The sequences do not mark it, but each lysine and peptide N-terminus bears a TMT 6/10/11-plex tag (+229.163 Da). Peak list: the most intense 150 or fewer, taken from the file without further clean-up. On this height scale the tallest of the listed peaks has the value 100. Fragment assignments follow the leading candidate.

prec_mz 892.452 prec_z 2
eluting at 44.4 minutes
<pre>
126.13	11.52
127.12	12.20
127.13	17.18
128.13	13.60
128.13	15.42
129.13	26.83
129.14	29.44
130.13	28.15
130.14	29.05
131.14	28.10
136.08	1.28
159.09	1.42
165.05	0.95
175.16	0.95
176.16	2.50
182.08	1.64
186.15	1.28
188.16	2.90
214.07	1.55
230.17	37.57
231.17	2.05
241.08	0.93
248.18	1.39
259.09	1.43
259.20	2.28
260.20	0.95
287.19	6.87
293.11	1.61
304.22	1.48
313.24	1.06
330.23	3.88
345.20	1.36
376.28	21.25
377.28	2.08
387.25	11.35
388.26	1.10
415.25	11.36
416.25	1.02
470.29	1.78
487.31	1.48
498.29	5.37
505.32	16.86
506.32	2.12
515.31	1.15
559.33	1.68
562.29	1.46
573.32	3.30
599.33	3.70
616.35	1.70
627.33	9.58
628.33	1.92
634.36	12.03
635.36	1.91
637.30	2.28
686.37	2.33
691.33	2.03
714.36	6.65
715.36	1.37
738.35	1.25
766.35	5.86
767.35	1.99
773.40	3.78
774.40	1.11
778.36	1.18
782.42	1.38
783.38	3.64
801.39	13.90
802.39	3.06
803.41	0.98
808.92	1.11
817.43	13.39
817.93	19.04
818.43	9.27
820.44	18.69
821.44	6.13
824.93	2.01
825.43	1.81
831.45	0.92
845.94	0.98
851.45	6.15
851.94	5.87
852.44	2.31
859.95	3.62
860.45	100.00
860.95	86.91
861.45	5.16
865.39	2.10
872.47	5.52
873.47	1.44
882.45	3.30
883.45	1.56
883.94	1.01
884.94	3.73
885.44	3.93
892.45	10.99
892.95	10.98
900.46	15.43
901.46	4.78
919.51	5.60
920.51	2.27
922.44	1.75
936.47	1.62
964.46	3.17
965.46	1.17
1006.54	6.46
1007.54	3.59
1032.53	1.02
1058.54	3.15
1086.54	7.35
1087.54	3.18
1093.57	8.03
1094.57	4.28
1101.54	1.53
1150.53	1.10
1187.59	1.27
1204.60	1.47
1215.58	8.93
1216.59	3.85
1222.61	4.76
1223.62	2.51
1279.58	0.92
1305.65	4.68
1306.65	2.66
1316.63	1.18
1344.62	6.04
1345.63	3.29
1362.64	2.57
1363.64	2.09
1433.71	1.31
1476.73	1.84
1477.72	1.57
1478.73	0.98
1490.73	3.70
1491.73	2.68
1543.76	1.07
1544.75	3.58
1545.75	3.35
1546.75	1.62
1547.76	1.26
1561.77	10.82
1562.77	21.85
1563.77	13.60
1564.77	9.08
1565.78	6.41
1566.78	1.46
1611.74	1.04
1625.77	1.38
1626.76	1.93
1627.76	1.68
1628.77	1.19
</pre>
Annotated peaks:
376.28,y1
505.32,y2
634.36,y3
820.44,y4
919.51,y5
1006.54,y6
1093.57,y7
1222.61,y8
287.19,b1
415.25,b2
562.29,b3
691.33,b4
778.36,b5
865.39,b6
964.46,b7
1150.53,b8
1279.58,b9
487.31,y2-H2O
616.35,y3-H2O
803.41,y4-NH3
1204.60,y8-H2O
1305.65,y9-CH4SO
1433.71,y10-CH4SO
498.29,b3-CH4SO
627.33,b4-CH4SO
714.36,b5-CH4SO
801.39,b6-CH4SO
900.46,b7-CH4SO
1086.54,b8-CH4SO
1215.58,b9-CH4SO
1344.62,b10-CH4SO
259.20,a1
387.25,a2
936.47,a7
860.45,precursor-CH4SO^2
892.45,precursor^2
159.09,immonium W
230.17,cleaved tag
126.13,reporter ion
127.12,reporter ion
127.13,reporter ion
128.13,reporter ion
128.13,reporter ion
129.13,reporter ion
129.14,reporter ion
130.13,reporter ion
130.14,reporter ion
131.14,reporter ion
231.17,cleaved tag isotope
377.28,y1 isotope
388.26,a2 isotope
416.25,b2 isotope
506.32,y2 isotope
628.33,b4-CH4SO isotope
635.36,y3 isotope
715.36,b5-CH4SO isotope
802.39,b6-CH4SO isotope
821.44,y4 isotope
860.95,precursor-CH4SO^2 isotope
861.45,precursor-CH4SO^2 2nd isotope
892.95,precursor^2 isotope
901.46,b7-CH4SO isotope
920.51,y5 isotope
965.46,b7 isotope
1007.54,y6 isotope
1087.54,b8-CH4SO isotope
1094.57,y7 isotope
1216.59,b9-CH4SO isotope
1223.62,y8 isotope
1306.65,y9-CH4SO isotope
1345.63,b10-CH4SO isotope
Best match: GQM[Oxidation]ESSVWEEK, probability 99%
PTMs: oxidation on M3
Chemical formula: C71[13C]8H124N16[15N]2O26S
Calculated monoisotopic mass: 1782.8864 Da
Intensity explained: 74%
Bond coverage: 10 of 10
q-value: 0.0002
Protein: Persulfide dioxygenase ETHE1, mitochondrial (CG30022;CG30023, Q86PD3)
Residues: 223-233
Order taken from the database: none

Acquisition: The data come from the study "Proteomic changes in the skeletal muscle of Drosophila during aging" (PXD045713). Species of origin: Drosophila melanogaster. The sample: run type: fraction series; strain: w1118; material: thorax (skeletal muscle), male; mixed conditions: age 1 week and 8 weeks; fraction: 8. The digest was prepared with trypsin. Instrument: Orbitrap Fusion; fragmentation: HCD.